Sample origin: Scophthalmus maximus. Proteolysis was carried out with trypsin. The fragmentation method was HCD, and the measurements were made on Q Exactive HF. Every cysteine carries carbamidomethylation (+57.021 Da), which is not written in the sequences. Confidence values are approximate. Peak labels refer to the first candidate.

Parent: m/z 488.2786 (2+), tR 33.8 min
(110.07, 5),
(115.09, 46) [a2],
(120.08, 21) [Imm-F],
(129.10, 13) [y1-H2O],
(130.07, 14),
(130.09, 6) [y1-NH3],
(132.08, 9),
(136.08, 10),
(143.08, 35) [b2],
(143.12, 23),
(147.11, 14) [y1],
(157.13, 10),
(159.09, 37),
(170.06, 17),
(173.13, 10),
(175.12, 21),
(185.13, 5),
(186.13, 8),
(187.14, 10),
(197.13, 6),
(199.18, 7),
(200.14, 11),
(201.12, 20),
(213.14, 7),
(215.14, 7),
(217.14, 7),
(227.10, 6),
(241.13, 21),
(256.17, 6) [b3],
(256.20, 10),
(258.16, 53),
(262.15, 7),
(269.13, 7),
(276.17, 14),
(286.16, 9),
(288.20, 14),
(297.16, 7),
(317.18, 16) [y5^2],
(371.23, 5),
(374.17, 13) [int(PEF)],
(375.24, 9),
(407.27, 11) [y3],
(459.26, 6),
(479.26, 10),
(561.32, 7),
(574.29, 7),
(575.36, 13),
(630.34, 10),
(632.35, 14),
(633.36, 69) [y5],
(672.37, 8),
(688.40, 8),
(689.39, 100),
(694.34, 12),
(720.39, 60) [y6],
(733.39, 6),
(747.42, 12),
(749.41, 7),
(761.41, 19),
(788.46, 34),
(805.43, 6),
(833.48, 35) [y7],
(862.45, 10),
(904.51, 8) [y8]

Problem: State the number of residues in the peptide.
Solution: Its length is 9 residues.

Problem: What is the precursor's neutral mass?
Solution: Evaluating 2 × (m/z − 1.00728) gives 974.543 Da.

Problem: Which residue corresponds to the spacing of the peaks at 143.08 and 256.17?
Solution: Delta = 113.09; match: leucine or isoleucine (L/I) (residue mass 113.08).

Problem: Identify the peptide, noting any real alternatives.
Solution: AALSPEFIK (0.99)

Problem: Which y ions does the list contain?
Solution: y1, y3, y5, y6, y7 and y8.